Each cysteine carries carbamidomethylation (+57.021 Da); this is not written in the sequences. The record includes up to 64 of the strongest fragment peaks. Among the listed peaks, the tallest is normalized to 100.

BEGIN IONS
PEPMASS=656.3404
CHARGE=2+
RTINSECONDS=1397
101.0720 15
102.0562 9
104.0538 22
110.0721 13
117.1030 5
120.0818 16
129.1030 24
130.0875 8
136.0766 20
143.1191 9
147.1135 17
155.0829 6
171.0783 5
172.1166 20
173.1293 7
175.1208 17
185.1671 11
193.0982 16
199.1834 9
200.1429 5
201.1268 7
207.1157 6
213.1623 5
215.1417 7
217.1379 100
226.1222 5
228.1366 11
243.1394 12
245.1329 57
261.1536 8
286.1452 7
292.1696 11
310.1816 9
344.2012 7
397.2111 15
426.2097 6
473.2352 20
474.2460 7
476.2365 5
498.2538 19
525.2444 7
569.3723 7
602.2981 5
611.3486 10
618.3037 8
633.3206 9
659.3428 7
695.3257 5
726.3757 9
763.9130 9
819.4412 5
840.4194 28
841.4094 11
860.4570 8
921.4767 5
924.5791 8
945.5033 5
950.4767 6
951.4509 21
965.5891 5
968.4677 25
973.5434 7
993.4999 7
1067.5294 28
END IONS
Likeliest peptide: MLVQNDITSYK
Assignment confidence: confident
Not ruled out: none
Precursor mass error: +9.3 ppm; Explained intensity: 59%; Protein match: Acyl-coenzyme A synthetase ACSM3, mitochondrial (ACSM3, Q53FZ2); Protein positions: 332-342; Observed mass: 1310.666 Da; Order not fixed by the main ion series: M1-L2
Ions assigned: Q immonium 101.07, M immonium 104.05, y1-H2O 129.10, y1-NH3 130.09, Y immonium 136.08, y1 147.11, internal LV-CO 185.17, internal LV 213.16, internal IT 215.14, a2 217.14, internal VQ 228.14, b2 245.13, y2-H2O 292.17, y2 310.18, b3 344.20, y3 397.21, y4 498.25, y5 611.35, y6 726.38, y7 840.42, y8-H2O 950.48, y8-NH3 951.45, y8 968.47, y9 1067.53

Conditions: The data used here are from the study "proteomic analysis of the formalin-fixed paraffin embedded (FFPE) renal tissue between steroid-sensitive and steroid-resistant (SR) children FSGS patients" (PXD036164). Species sampled: Homo sapiens. Recorded for this sample: material: kidney biopsy, formalin-fixed paraffin-embedded; clinical group: focal segmental glomerulosclerosis (children). Peptides were generated by digestion with trypsin. Fragmentation by HCD; spectra measured on Q Exactive HF.